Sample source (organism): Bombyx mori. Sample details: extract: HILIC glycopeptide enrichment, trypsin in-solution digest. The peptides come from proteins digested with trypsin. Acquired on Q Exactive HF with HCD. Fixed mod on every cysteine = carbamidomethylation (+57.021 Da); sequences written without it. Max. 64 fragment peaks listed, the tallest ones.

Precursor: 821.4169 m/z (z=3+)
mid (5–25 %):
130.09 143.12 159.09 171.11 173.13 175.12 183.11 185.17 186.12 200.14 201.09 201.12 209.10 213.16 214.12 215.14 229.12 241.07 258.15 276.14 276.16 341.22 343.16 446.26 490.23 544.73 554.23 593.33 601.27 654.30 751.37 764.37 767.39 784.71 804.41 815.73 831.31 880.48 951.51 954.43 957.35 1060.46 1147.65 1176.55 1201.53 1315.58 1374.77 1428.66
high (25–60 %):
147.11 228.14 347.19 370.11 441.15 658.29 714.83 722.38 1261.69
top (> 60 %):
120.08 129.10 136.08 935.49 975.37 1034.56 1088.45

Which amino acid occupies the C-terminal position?
Lysine, written K.

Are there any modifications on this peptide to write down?
Negative.

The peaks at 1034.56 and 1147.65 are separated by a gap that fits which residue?
The spacing of 113.09 matches leucine or isoleucine (L/I), whose residue mass is 113.08.

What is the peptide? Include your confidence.
AHFNMDDSGILNLVNVEFVAEK - 99%

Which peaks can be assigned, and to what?
y1 = 147.11, y2 = 276.16, y3 = 347.19, y4 = 446.26, y5 = 593.33, y6 = 722.38, y8 = 935.49, y9 = 1034.56, y10 = 1147.65, y11 = 1261.69, y12 = 1374.77, b2 = 209.10, b7 = 831.31, b9 = 975.37, b10 = 1088.45, b10^2 = 544.73, b11 = 1201.53, b12 = 1315.58, b12^2 = 658.29, b13 = 1428.66, b13^2 = 714.83, b14^2 = 764.37, y1-H2O = 129.10, y1-NH3 = 130.09, y2-H2O = 258.15, y7-NH3 = 804.41, b9-H2O = 957.35, a10 = 1060.46, prec-NH3^3 = 815.73, int GI-CO = 143.12, int GI = 171.11, int LV-CO = 185.17, int VN-CO = 186.12, int LN-CO = 200.14, int AE = 201.09, int VE-CO = 201.12, int LV = 213.16, int VN = 214.12, int LN = 228.14, int VE = 229.12, int ILN = 341.22, int NVE = 343.16, int NVEF = 490.23, imm(F) = 120.08

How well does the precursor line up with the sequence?
m/z (calc) = 821.4055; error = +13.8 ppm.

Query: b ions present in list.
b2, b7, b9, b10, b11, b12, b13 and b14.